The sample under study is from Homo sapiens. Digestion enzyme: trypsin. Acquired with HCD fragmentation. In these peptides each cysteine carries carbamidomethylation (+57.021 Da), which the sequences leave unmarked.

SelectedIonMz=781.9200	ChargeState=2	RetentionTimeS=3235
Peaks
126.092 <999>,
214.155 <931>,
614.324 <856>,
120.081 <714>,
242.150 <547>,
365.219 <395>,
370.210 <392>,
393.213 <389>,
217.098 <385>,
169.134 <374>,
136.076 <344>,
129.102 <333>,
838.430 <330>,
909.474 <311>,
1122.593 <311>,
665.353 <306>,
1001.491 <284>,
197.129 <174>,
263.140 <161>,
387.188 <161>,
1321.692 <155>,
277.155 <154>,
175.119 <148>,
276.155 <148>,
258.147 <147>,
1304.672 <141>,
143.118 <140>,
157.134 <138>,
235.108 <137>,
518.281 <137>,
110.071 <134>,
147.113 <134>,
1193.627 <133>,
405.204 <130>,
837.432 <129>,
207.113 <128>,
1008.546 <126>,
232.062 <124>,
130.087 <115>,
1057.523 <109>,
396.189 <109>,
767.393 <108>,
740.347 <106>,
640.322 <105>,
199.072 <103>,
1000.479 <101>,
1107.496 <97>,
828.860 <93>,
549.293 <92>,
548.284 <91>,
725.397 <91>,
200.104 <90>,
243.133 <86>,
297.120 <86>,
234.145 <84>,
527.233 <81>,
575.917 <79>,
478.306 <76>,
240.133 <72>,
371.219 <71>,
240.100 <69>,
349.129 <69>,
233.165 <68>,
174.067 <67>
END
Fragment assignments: 147.113 [y1], 276.155 [y2], 405.204 [y3], 518.281 [y4], 665.353 [y5], 909.474 [y7], 1008.546 [y8], 1122.593 [y9], 1193.627 [y10], 1321.692 [y11], 242.150 [b2], 370.210 [b3], 129.102 [y1-H2O], 130.087 [y1-NH3], 258.147 [y2-H2O], 387.188 [y3-H2O], 1304.672 [y11-NH3], 767.393 [b7-H2O], 143.118 [a1], 214.155 [a2], 120.081 [imm F]
Suggested sequence: [+42.0106]-KAQANVMLFLEEK
ID confidence: possible
Could also be: K[+42.0106]AQANVMLFLEEK - possible
The fragments leave the site open.
Precursor neutral mass: 1561.825 Da